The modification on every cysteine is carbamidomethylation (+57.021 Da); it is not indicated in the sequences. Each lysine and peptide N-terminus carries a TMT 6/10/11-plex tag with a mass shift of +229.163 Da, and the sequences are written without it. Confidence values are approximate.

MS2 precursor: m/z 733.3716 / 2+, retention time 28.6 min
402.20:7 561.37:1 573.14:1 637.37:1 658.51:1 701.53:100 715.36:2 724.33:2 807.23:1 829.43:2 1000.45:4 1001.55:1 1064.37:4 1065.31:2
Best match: M[Oxidation]MEVAAADVQR, probability 55%; else MM[Oxidation]EVAAADVQR, probability 35%
The fragments leave the site open.
Precursor neutral mass: 1464.729 Da
Explained peaks under the best match:
m/z 402.20: y3
m/z 1064.37: b8
m/z 1065.31: b8 isotope

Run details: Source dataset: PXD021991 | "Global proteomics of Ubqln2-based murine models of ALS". Organisms in this study: Homo sapiens and Mus musculus. The study asks how loss or mutation of the proteasome shuttle UBQLN2, linked to familial ALS/FTD, changes the proteome of mouse neural tissue. This dataset is one TMT10-plex of hippocampus from Ubqln2 knockout and wild-type littermate male mice. It was split into 12 high-pH reversed-phase fractions, each analysed by SPS-MS3. Experimental condition: material: hippocampus; tmt channels: Ubqln2 knockout and wild type littermates mixed; method: TMT10-plex SPS-MS3, Orbitrap Fusion; fraction: 2. For digestion, trypsin was used. Which fragmentation method? CID. Expect fragment mass errors of up to 0.5 m/z.